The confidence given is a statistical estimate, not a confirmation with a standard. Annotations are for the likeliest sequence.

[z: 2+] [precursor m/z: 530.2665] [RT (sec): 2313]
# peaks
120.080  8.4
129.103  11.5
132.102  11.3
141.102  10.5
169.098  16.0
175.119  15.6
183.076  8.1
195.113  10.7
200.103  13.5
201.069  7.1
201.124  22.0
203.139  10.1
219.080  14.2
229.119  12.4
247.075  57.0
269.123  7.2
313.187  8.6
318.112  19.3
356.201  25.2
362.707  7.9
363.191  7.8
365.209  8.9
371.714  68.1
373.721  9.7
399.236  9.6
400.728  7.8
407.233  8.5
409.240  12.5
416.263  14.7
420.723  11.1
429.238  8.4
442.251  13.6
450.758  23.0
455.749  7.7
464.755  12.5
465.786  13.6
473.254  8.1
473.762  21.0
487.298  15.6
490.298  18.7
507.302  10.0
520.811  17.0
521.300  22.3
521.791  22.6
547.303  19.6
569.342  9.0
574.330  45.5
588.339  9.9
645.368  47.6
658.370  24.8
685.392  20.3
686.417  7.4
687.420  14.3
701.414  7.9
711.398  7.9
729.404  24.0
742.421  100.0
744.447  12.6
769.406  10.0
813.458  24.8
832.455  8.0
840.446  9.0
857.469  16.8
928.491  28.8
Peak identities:
ion	m/z
y1 +R	175.119
y4 +AAV	416.263
y5 +A	487.298
y6 +S	574.330
y7 +A	645.368
y8 +P	742.421
y8++	371.714
y9 +A	813.458
y9++	407.233
y10 +D	928.491
b2 +MD	247.075
b3 +A	318.112
y4-NH3	399.236
y8-H2O++	362.707
a2	219.080
internal-AP-CO	141.102
internal-AP	169.098
internal-AAAV	313.187
Possible identities: {"MDAPASAAAVR": "99%"}
Modifications: none
Chemical formula: C43H74N14O15S
Monoisotopic mass: 1058.5179 Da
Precursor mass error: +0.5 ppm
Matched intensity: 46%
Bonds covered: 8 of 10
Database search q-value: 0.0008
Organism: Homo sapiens
Neutral mass: 1058.518 Da

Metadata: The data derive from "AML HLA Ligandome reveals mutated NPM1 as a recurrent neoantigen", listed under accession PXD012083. Sample: Homo sapiens. Experimental condition: clinical group: acute myeloid leukemia; extract: HLA-bound peptides (immunoprecipitation). The samples were not digested with a protease. The fragments were produced by HCD.